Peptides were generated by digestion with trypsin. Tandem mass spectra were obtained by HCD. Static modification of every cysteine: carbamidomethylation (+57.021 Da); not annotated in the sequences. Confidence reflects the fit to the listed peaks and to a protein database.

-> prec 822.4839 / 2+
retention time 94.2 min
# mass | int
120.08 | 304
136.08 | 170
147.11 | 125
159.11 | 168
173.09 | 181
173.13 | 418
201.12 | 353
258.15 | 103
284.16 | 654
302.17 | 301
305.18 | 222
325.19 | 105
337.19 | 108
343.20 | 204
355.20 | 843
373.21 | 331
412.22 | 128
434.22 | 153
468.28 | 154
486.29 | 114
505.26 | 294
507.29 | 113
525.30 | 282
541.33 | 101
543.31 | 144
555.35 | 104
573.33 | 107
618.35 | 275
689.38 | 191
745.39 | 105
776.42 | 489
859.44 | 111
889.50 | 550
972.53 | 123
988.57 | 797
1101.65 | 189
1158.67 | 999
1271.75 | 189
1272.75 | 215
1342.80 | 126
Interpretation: SLTALGIVISALAEGTK
Confidence in the match: 99%
Also possible: none found
Modified residues: none; Calculated mass: 1642.9505 Da; Bonds covered: 14 of 16; Order not fixed by the main ion series: S1-L2, G15-T16
Interpreted peaks: 147.11 y1; 173.09 internal TA; 173.13 a2; 201.12 b2; 284.16 b3-H2O; 302.17 b3; 305.18 y3; 343.20 internal TALG; 355.20 b4-H2O; 373.21 b4; 434.22 y4; 468.28 b5-H2O; 486.29 b5; 505.26 y5; 525.30 b6-H2O; 543.31 b6; 618.35 y6; 689.38 y7; 776.42 y8; 889.50 y9; 988.57 y10; 1101.65 y11; 1158.67 y12; 1271.75 y13; 1272.75 y13 iso1; 1342.80 y14